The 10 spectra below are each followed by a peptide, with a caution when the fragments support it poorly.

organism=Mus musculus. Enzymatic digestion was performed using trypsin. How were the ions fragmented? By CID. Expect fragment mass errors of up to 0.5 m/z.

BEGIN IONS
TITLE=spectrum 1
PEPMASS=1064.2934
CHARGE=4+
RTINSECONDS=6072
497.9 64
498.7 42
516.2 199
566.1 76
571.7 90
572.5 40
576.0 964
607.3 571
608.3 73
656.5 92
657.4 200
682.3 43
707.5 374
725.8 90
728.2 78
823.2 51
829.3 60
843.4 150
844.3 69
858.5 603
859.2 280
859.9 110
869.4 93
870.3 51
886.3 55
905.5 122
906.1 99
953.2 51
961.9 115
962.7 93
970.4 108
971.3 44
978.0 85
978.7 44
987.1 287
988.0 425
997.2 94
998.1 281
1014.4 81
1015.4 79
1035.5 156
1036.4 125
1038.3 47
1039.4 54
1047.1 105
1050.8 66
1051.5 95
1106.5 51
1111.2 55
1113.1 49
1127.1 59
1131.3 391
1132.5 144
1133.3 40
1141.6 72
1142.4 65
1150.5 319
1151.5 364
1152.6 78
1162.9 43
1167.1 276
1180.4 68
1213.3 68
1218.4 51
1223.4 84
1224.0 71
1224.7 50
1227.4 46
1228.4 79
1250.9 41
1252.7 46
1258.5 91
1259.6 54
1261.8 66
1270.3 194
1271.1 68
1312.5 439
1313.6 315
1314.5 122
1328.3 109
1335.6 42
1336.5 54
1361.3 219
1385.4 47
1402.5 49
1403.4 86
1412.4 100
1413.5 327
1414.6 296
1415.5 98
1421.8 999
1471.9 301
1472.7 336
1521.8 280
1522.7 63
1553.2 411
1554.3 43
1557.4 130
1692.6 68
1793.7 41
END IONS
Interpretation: (tmt)-QGTPDTGQQAVTPDLALAC(cam)QPC(cam)PPAN(deam)GQPPLGSLQALVR, probability 95%
PTMs: a TMT 6/10/11-plex tag on the N-terminus, carbamidomethylation on C19, carbamidomethylation on C22 and deamidation on N26 | Calculated monoisotopic mass: 4253.1412 Da | Intensity explained: 48%
Ion assignments:
- y8, 843.4
- y11, 1150.5
- y11^2+, 576.0
- y13, 1335.6
- y14^2+, 725.8
- y15, 1521.8
- y17^2+, 858.5
- y19^2+, 987.1
- y20^2+, 1051.5
- y21^2+, 1131.3
- y23^2+, 1223.4
- y24^2+, 1258.5
- y28^2+, 1471.9
- b3, 516.2
- b5, 728.2
- b6, 829.3
- b7, 886.3
- b8, 1014.4
- b9^2+, 571.7
- b10, 1213.3
- b10^2+, 607.3
- b11, 1312.5
- b12, 1413.5
- b16^2+, 905.5
- b20^2+, 1141.6
- b22^2+, 1270.3
- y6-NH3, 682.3
- y10-H2O, 1035.5
- y19-H2O^2+, 978.0
- b7-NH3, 869.4
- y8 isotope, 844.3
- b7-NH3 isotope, 870.3
- y10-H2O isotope, 1036.4
- b11 isotope, 1313.6
- b12 isotope, 1414.6
- y15 isotope, 1522.7

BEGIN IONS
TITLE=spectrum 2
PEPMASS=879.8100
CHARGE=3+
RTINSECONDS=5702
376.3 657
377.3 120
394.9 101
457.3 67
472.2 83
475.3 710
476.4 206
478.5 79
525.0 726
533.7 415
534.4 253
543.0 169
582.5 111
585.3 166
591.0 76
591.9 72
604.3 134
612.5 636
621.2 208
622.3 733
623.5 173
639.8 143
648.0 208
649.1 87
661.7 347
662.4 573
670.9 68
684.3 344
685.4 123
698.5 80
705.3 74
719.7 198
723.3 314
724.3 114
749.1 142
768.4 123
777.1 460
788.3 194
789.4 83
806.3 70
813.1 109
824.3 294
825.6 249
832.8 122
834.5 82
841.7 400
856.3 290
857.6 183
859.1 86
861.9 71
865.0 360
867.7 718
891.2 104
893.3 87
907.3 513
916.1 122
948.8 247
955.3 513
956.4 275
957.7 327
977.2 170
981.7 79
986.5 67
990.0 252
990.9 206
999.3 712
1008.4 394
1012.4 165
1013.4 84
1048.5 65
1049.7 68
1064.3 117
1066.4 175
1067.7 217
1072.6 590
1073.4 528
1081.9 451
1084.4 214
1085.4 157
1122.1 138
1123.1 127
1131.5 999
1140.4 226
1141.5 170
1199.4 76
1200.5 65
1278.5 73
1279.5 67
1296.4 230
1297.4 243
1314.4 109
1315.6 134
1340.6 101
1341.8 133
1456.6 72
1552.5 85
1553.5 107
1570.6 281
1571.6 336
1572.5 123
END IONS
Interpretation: (tmt)-EILVGDVGQ(-nh3)TVDDPYTTFVK(tmt), probability 30%; or something unlisted, probability 70%
Ion assignments:
- y1, 376.3
- y2, 475.3
- y3, 622.3
- y4, 723.3
- y5, 824.3
- y7, 1084.4
- y8, 1199.4
- y9, 1314.4
- y13^2+, 841.7
- y14^2+, 891.2
- y16^2+, 977.2
- b2, 472.2
- b3, 585.3
- b4, 684.3
- b6, 856.3
- b7, 955.3
- b8, 1012.4
- b10^2+, 612.5
- b11^2+, 662.4
- b12^2+, 719.7
- b13, 1553.5
- b13^2+, 777.1
- b15^2+, 907.3
- b16^2+, 957.7
- b17^2+, 1008.4
- b18^2+, 1081.9
- b19^2+, 1131.5
- y2-H2O, 457.3
- y4-H2O, 705.3
- y5-H2O, 806.3
- y10-H2O^2+, 698.5
- b13-H2O^2+, 768.4
- b17-H2O^2+, 999.3
- y15^2+ or b16-H2O^2+, 948.8
- y1 isotope, 377.3
- y2 isotope, 476.4
- b4 isotope, 685.4
- y4 isotope, 724.3
- b7 isotope, 956.4
- b8 isotope, 1013.4
- y7 isotope, 1085.4
- y8 isotope, 1200.5

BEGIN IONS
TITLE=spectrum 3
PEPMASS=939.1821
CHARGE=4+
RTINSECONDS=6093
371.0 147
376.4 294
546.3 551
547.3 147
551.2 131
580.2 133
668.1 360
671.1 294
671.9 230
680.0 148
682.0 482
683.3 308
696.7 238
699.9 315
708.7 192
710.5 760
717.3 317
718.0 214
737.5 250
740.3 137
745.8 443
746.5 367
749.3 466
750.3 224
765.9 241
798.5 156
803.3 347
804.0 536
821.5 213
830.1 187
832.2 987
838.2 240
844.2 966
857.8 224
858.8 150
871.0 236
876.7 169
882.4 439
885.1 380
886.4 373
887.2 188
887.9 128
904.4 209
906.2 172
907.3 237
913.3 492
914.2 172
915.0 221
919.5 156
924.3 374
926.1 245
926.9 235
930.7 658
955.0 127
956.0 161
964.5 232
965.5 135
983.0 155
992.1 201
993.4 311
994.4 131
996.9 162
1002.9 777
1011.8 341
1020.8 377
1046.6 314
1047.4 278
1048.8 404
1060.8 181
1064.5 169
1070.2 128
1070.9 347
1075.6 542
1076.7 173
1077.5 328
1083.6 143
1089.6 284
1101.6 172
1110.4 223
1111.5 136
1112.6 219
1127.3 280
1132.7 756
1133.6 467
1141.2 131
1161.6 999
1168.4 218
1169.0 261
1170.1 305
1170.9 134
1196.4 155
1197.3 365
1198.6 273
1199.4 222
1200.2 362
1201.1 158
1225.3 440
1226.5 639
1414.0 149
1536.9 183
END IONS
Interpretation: no reliable match

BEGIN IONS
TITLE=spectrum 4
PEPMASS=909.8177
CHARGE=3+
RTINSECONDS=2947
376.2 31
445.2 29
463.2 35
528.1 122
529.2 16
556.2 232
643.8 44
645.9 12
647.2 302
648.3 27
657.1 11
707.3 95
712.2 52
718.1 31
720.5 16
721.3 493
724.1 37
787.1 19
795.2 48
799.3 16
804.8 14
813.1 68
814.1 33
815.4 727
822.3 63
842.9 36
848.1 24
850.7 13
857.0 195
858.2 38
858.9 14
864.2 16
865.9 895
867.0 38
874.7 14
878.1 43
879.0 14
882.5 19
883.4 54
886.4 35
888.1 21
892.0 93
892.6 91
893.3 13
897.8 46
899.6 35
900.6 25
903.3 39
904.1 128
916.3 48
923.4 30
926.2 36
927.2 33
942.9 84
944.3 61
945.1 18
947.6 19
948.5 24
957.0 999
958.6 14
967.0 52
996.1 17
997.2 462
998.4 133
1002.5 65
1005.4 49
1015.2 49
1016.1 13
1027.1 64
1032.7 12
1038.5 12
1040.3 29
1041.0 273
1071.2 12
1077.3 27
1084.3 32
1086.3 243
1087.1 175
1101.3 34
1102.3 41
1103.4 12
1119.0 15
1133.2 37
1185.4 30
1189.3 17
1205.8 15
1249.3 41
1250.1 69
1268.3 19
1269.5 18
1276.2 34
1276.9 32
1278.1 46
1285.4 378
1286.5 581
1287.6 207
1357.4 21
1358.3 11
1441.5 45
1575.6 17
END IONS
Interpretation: (tmt)-SD(-h2o)AAPAASDSK(tmt)PSSAEPAPSSK(tmt), probability 50%; or (tmt)-S(-h2o)DAAPAASDSK(tmt)PSSAEPAPSSK(tmt), probability 35%; or something unlisted, probability 15%
The peaks do not settle the modification site.
From protein: Brain acid soluble protein 1 (Basp1, Q91XV3) | Species: Mus musculus
Ion assignments, taking the likeliest candidate:
- y1, 376.2
- y2, 463.2
- y4, 647.2
- y6, 815.4
- y7, 944.3
- y11, 1286.5
- y11^2+, 643.8
- y12^2+, 822.3
- y13^2+, 865.9
- y14^2+, 923.4
- y15^2+, 967.0
- y16^2+, 1002.5
- y18^2+, 1086.3
- b4, 556.2
- b7, 795.2
- b9, 997.2
- b10, 1084.3
- b11, 1441.5
- b11^2+, 721.3
- b15^2+, 892.6
- b16^2+, 957.0
- b17^2+, 1005.4
- b18^2+, 1041.0
- b20^2+, 1133.2
- y2-H2O, 445.2
- a4, 528.1
- b14^2+ or y13-H2O^2+, 857.0
- prec-H2O^3+, 904.1
- y4 isotope, 648.3
- y11 isotope, 1287.6

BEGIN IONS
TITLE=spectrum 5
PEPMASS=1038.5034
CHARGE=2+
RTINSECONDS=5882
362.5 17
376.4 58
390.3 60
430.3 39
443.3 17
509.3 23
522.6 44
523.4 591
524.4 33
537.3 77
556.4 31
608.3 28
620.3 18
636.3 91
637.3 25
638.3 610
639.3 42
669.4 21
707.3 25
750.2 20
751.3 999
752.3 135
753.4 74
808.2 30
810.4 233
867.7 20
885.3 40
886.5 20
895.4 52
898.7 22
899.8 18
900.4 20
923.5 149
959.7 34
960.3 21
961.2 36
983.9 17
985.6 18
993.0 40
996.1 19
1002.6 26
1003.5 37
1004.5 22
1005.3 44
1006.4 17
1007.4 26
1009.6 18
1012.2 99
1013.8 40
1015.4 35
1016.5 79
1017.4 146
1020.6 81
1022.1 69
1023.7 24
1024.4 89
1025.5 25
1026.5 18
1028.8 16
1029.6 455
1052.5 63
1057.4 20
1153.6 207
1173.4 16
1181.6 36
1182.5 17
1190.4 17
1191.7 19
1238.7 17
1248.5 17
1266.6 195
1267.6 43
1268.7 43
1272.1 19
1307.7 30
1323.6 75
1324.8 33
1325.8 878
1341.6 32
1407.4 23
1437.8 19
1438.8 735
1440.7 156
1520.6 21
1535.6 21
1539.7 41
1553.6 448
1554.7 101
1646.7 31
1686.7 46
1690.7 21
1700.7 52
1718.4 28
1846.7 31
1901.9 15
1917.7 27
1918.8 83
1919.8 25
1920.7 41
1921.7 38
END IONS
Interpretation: (tmt)-C(cam)FVDGSEEIGN(deam)DFK(tmt), probability 99%
PTMs: a TMT 6/10/11-plex tag on the N-terminus, carbamidomethylation on C1, deamidation on N11 and a TMT 6/10/11-plex tag on K14 | Calculated monoisotopic mass: 2074.9923 Da | Intensity explained: 78% | From protein: Coxsackievirus and adenovirus receptor homolog (Cxadr, P97792) | Species: Mus musculus
Ion assignments:
- y1, 376.4
- y2, 523.4
- y3, 638.3
- y4, 753.4
- y5, 810.4
- y6, 923.5
- y7, 1052.5
- y8, 1181.6
- y10, 1325.8
- y11, 1440.7
- y12, 1539.7
- y13, 1686.7
- b1, 390.3
- b2, 537.3
- b3, 636.3
- b4, 751.3
- b6, 895.4
- b7, 1024.4
- b8, 1153.6
- b9, 1266.6
- b10, 1323.6
- b11, 1438.8
- b12, 1553.6
- b13, 1700.7
- y10-H2O, 1307.7
- b7-NH3, 1007.4
- b12-H2O, 1535.6
- a2, 509.3
- a3, 608.3
- prec-H2O^2+, 1029.6
- y2 isotope, 524.4
- b3 isotope, 637.3
- y3 isotope, 639.3
- b4 isotope, 752.3
- b7 isotope, 1025.5
- y8 isotope, 1182.5
- b9 isotope, 1267.6
- b12 isotope, 1554.7

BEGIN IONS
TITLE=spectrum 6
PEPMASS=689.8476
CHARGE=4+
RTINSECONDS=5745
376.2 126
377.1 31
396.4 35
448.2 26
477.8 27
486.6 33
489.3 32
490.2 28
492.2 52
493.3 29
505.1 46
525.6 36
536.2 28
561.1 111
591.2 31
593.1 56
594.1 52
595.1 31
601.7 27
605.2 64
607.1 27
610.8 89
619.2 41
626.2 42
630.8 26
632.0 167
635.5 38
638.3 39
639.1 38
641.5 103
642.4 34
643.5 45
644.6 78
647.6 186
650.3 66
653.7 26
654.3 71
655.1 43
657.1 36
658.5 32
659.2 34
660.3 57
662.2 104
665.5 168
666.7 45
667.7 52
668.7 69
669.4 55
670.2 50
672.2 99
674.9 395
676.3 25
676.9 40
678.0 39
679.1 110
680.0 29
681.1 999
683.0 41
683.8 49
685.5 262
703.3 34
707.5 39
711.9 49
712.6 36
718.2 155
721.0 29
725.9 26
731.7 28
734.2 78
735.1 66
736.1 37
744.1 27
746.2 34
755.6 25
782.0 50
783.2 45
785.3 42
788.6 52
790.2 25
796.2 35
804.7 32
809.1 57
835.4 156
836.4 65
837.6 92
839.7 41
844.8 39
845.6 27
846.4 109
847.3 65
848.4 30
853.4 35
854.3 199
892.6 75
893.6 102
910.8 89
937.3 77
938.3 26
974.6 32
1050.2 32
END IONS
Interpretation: unassigned

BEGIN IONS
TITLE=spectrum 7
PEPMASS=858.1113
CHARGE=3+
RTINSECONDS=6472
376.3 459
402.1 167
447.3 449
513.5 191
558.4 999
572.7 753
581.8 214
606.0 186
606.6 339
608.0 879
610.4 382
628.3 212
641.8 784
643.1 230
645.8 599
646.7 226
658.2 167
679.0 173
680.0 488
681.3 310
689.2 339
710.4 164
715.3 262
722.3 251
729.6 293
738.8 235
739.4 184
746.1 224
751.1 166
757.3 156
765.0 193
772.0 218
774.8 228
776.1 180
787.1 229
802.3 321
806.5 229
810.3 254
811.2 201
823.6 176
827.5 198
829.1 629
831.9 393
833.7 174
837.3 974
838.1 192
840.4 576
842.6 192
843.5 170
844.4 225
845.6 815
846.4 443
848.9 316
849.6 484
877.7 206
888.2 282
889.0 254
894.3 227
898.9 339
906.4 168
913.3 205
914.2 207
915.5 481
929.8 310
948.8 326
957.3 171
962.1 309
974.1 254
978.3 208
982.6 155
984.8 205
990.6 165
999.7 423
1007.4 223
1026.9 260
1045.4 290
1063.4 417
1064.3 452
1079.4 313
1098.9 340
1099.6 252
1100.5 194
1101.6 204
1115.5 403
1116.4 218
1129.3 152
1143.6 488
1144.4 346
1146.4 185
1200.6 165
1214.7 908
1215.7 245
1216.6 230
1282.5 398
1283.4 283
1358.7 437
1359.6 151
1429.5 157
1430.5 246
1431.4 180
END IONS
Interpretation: (tmt)-TTEQLIEAVNN(deam)GDFEAYAK(tmt), probability 85%; or (tmt)-TTEQLIEAVN(deam)NGDFEAYAK(tmt), probability 10%
The peaks do not settle the modification site.
PTMs: a TMT 6/10/11-plex tag on the N-terminus, deamidation on N11 and a TMT 6/10/11-plex tag on K19 | Calculated monoisotopic mass: 2571.3110 Da | Intensity explained: 23% | From protein: Calcium/calmodulin-dependent protein kinase type II subunit beta (Camk2b, P28652) | Species: Mus musculus
Ion assignments, taking the likeliest candidate:
- y1, 376.3
- y2, 447.3
- y3, 610.4
- y10, 1358.7
- y10^2+, 680.0
- y11^2+, 729.6
- y12^2+, 765.0
- b6, 915.5
- b8, 1115.5
- b9, 1214.7
- b9^2+, 608.0
- b11^2+, 722.3
- b12^2+, 751.1
- b17^2+, 1063.4
- b18^2+, 1098.9
- b8 isotope, 1116.4
- b9 isotope, 1215.7
- y10 isotope, 1359.6

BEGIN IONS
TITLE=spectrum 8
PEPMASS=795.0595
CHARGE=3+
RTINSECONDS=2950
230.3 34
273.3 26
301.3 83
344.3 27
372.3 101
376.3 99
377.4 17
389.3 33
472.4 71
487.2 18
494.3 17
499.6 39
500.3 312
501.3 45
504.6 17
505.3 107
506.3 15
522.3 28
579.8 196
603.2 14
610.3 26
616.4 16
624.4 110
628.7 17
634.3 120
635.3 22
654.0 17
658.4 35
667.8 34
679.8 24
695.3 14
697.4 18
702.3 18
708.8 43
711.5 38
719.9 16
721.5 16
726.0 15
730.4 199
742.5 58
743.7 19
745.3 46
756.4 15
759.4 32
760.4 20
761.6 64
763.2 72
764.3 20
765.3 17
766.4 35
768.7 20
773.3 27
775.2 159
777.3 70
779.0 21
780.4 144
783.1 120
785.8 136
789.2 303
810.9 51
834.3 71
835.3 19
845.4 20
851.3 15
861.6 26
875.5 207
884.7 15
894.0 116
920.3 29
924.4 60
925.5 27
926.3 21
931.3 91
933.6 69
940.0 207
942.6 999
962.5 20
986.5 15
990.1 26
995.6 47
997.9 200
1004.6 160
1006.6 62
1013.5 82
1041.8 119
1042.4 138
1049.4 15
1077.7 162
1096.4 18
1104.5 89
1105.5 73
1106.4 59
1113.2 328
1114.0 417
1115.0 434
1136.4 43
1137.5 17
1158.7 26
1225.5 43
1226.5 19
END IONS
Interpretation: (tmt)-AAQPPTETAESSQAEEEK(tmt) plus a sodium ion in place of a proton (+21.982 Da), site not determined, probability 90%
From protein: Neuromodulin (Gap43, P06837) | Species: Mus musculus
Ion assignments:
- y1, 376.3
- y2, 505.3
- y3, 634.3
- y10^2+, 679.8
- y11^2+, 730.4
- y14^2+, 894.0
- y15^2+, 942.6
- y16^2+, 1006.6
- y17^2+, 1042.4
- b1, 301.3
- b2, 372.3
- b3, 500.3
- b10^2+, 624.4
- b11^2+, 667.8
- b12^2+, 711.5
- b14^2+, 810.9
- b15^2+, 875.5
- b16^2+, 940.0
- b17^2+, 1004.6
- b13-H2O^2+, 766.4
- a1, 273.3
- a2, 344.3
- a3, 472.4
- y16-NH3^2+ or y16-H2O^2+, 997.9
- prec-H2O^3+, 789.2
- y1 isotope, 377.4
- b3 isotope, 501.3
- y2 isotope, 506.3

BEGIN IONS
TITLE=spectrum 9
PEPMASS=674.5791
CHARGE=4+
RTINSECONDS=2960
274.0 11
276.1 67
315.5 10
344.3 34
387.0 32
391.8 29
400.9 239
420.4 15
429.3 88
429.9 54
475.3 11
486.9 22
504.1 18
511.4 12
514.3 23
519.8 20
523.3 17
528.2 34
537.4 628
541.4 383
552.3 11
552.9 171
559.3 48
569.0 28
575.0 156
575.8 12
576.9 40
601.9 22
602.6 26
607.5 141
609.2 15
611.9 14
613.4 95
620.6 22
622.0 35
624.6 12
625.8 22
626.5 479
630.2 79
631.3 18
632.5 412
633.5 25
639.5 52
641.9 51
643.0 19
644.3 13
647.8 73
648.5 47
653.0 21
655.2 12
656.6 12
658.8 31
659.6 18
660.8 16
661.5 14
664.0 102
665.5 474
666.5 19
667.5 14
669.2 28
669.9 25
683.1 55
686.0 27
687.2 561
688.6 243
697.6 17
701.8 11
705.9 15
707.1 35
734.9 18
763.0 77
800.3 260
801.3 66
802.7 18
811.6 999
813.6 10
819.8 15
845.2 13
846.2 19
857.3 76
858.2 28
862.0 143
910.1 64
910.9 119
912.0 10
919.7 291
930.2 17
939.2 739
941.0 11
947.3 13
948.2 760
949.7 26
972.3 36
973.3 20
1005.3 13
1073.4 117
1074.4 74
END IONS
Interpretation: (tmt)-AEEAGIGDTPNQEDQAAGHVTQAR isolated at M+1, probability 99%
PTMs: a TMT 6/10/11-plex tag on the N-terminus | Calculated monoisotopic mass: 2693.2844 Da | Intensity explained: 51%
Ion assignments:
- y12^2+, 641.9
- y15^2+, 811.6
- y15^3+, 541.4
- y16^2+, 862.0
- y16^3+, 575.0
- y17^3+, 613.4
- y18^2+, 948.2
- y18^3+, 632.5
- b3, 559.3
- b4, 630.2
- b5, 687.2
- b6, 800.3
- b7, 857.3
- b7^2+, 429.3
- b8, 972.3
- b9, 1073.4
- b5-H2O, 669.2
- y17-NH3^2+ or y17-H2O^2+, 910.9
- y17^2+ or b16-H2O^2+, 919.7
- b4 isotope, 631.3
- b6 isotope, 801.3
- b7 isotope, 858.2
- b8 isotope, 973.3
- b9 isotope, 1074.4

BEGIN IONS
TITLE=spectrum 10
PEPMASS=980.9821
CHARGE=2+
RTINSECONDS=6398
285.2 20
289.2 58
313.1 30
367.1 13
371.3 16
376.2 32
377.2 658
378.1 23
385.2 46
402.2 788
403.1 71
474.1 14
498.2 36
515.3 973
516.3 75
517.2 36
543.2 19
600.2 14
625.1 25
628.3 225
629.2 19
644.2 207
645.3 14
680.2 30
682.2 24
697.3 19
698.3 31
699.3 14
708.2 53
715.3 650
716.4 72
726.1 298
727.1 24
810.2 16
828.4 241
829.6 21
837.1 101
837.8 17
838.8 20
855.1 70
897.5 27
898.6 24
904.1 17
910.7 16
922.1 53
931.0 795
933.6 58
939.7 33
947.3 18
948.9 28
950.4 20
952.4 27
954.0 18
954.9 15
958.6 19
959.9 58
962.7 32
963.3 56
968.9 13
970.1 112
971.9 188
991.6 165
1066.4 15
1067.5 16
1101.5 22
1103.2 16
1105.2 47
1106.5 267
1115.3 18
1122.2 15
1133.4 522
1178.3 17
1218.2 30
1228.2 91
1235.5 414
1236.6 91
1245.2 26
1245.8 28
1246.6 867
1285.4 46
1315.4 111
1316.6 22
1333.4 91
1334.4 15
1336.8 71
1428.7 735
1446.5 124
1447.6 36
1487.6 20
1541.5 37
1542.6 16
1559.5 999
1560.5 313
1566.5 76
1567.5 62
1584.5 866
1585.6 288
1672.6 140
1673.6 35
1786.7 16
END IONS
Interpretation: (tmt)-M(ox)PC(triox)TEDYLSLILNR, probability 90%
PTMs: a TMT 6/10/11-plex tag on the N-terminus, oxidation on M1 and trioxidation on C3 | Calculated monoisotopic mass: 1959.9485 Da | Intensity explained: 78% | From protein: Albumin (ALB, P02769) | Species: Bos taurus
Ion assignments:
- y2, 289.2
- y3, 402.2
- y4, 515.3
- y5, 628.3
- y6, 715.3
- y7, 828.4
- y8, 991.6
- y9, 1106.5
- y10, 1235.5
- y12, 1487.6
- y13, 1584.5
- b1, 377.2
- b3, 625.1
- b4, 726.1
- b5, 855.1
- b6, 970.1
- b7, 1133.4
- b8, 1246.6
- b9, 1333.4
- b10, 1446.5
- b11, 1559.5
- b12, 1672.6
- y3-NH3, 385.2
- y4-NH3, 498.2
- y13-H2O, 1566.5
- b4-H2O, 708.2
- b5-H2O, 837.1
- b6-H2O, 952.4
- b8-H2O, 1228.2
- b9-H2O, 1315.4
- b11-H2O, 1541.5
- a7, 1105.2
- prec-H2O^2+, 971.9
- b1 isotope, 378.1
- y3 isotope, 403.1
- y4 isotope, 516.3
- y5 isotope, 629.2
- y6 isotope, 716.4
- b4 isotope, 727.1
- y7 isotope, 829.6
- y10 isotope, 1236.6
- b9-H2O isotope, 1316.6
- b9 isotope, 1334.4
- b10 isotope, 1447.6
- b11-H2O isotope, 1542.6
- b11 isotope, 1560.5
- y13 isotope, 1585.6
- b12 isotope, 1673.6